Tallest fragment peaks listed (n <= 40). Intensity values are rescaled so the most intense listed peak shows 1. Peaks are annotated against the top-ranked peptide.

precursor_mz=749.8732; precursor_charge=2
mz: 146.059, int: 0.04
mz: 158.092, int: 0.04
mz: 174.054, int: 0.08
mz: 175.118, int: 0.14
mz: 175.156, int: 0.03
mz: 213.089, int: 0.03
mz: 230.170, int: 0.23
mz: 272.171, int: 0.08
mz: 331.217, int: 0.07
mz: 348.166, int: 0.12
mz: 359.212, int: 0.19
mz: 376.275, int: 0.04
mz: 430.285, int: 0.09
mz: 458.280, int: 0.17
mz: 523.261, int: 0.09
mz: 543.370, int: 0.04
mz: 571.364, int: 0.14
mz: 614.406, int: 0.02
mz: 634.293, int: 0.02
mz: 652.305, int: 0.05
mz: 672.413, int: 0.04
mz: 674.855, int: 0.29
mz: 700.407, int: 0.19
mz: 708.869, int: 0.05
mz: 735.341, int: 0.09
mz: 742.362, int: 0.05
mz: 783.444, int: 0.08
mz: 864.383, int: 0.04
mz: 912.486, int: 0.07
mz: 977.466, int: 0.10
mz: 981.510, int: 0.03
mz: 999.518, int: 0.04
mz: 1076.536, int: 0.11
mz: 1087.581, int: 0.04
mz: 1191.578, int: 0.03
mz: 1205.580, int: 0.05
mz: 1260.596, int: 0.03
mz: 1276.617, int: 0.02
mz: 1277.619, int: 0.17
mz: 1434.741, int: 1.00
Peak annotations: 158.092: y1-NH3, 175.118: y1, 230.170: cleaved tag, 331.217: a1, 348.166: y2-NH3, 359.212: b1, 430.285: a2, 458.280: b2, 523.261: y4, 543.370: a3, 571.364: b3, 634.293: y5-H2O, 652.305: y5, 672.413: a4, 700.407: b4, 735.341: y6-CH4SO, 783.444: b5-CH4SO, 864.383: y7-CH4SO, 912.486: b6-CH4SO, 977.466: y8-CH4SO, 999.518: b7-CH4SO, 1076.536: y9-CH4SO
Leading candidate: (+229.16)-EVLEM(+15.99)ESAW(+3.99)R
Probability correct: 90%
PTMs: a TMT 6/10/11-plex tag on the N-terminus, oxidation on M5 and oxidation to kynurenine on W9 | Monoisotopic mass: 1497.7336 Da | Mass error: -1.2 ppm | Share of listed intensity explained: 51% | Cleavages seen: 7 of 9 | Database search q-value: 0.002 | Source protein: Plectin (Plec, Q9QXS1) | Protein's organism: Mus musculus | Precursor neutral mass: 1497.732 Da

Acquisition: The sample originates from Mus musculus. The sample: strain: C57BL/6J; genotype: wild type. Digestion enzyme: trypsin. Measurements were performed with Orbitrap Fusion Lumos as the instrument.